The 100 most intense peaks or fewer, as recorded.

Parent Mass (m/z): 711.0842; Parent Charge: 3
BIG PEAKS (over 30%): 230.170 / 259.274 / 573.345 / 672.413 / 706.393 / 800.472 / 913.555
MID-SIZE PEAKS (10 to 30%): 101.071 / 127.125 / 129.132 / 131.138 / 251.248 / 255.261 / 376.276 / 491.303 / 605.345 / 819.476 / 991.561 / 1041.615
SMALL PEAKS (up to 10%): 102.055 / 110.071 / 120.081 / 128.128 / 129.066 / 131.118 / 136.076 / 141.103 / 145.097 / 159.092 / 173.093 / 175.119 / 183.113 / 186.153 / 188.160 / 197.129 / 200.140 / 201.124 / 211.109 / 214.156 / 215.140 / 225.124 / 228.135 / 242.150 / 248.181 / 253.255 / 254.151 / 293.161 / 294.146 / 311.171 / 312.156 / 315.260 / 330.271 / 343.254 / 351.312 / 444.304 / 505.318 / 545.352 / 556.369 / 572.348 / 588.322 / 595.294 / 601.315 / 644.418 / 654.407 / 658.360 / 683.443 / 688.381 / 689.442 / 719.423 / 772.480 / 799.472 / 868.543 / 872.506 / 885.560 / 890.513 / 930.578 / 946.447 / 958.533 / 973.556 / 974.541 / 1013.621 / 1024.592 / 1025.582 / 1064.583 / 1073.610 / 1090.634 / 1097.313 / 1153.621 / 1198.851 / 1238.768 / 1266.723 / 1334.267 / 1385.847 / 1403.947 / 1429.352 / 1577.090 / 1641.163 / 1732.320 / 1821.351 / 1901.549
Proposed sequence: [TMT6plex]-LTEVQLQVTALTNDK[TMT6plex] (99%)
Mass error: +0.3 ppm
Neutral mass: 2130.231 Da
Peak labels: Imm-Q = 101.071, Imm-E = 102.055, tag reporter = 127.125, tag reporter = 128.128, tag reporter = 129.132, tag reporter = 131.138, internal-TA-CO = 145.097, internal-TA = 173.093, internal-VT-H2O = 183.113, internal-LT-H2O = 197.129, internal-VQ-CO = 200.140, internal-VT = 201.124, internal-QL-CO = 214.156, internal-LT = 215.140, internal-VQ = 228.135, whole tag = 230.170, internal-QL = 242.150, a1 = 315.260, b1 = 343.254, y1 = 376.276, b2 = 444.304, y2 = 491.303, a3 = 545.352, b3 = 573.345, y3-NH3 = 588.322, y3 = 605.345, a4 = 644.418, b4-H2O = 654.407, b4 = 672.413, y4-H2O = 688.381, y4 = 706.393, a5 = 772.480, b5 = 800.472, y5 = 819.476, y6-H2O = 872.506, a6 = 885.560, y6 = 890.513, b6 = 913.555, y7-H2O = 973.556, y7-NH3 = 974.541, y7 = 991.561, a7 = 1013.621, b7-NH3 = 1024.592, b7 = 1041.615, y8-NH3 = 1073.610, y8 = 1090.634

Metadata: The sample under study is from Mytilus galloprovincialis. Sample details: run type: fraction series; material: gills; mixed conditions: control, solvent control (acetone) and TDCPP 10 µg/L at 7 and 28 days; extract: high pH reversed-phase peptide fraction; fraction: fraction 5. For digestion, trypsin was used. MS used: LTQ Orbitrap Elite.